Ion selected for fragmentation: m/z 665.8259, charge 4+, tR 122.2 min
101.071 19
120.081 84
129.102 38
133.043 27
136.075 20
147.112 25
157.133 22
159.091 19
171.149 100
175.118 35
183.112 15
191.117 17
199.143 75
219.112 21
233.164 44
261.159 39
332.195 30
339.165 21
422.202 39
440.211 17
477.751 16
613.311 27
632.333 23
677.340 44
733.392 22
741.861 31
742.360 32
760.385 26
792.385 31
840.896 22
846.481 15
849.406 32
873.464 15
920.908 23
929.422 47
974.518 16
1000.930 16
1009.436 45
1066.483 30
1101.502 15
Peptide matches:
* VVLFALC(+57.02)C(+57.02)NTEQAAEHFRNPQR - 99%
Formula: C114H178N36O34S2
Mass error: -0.1 ppm
Explained intensity: 71%
Bond coverage: 11 of 21
Stretches of unproven order: L3-F4, A5-L6, A13-E15, H16-Q21
Fragment annotation:
101.071 19 immonium Q
120.081 84 immonium F
129.102 38 ?
133.043 27 immonium C(cam)
136.075 20 ?
147.112 25 ?
157.133 22 ?
159.091 19 ?
171.149 100 a2
175.118 35 y1
183.112 15 ?
191.117 17 int. FA-CO
199.143 75 b2
219.112 21 int. FA
233.164 44 int. LF-CO
261.159 39 int. LF
332.195 30 int. LFA
339.165 21 ?
422.202 39 ?
440.211 17 ?
477.751 16 y7(2+)
613.311 27 y10(2+)
632.333 23 ?
677.340 44 y11(2+)
733.392 22 ?
741.861 31 y12(2+)
742.360 32 y12(2+) isotope
760.385 26 ?
792.385 31 y13(2+)
840.896 22 y14-NH3(2+)
846.481 15 ?
849.406 32 y14(2+)
873.464 15 ?
920.908 23 y15-NH3(2+)
929.422 47 y15(2+)
974.518 16 ?
1000.930 16 y16-NH3(2+)
1009.436 45 y16(2+)
1066.483 30 ?
1101.502 15 y18(2+)

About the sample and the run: Sample species: Homo sapiens. Recorded for this sample: strain: primary human umbilical vein endothelial cells (HUVEC); material: cells; extract: nuclear protein fraction; treatment: untreated control; method: Q Exactive, data-dependent label-free. Peptides were generated by digestion with trypsin. Fragmentation: HCD.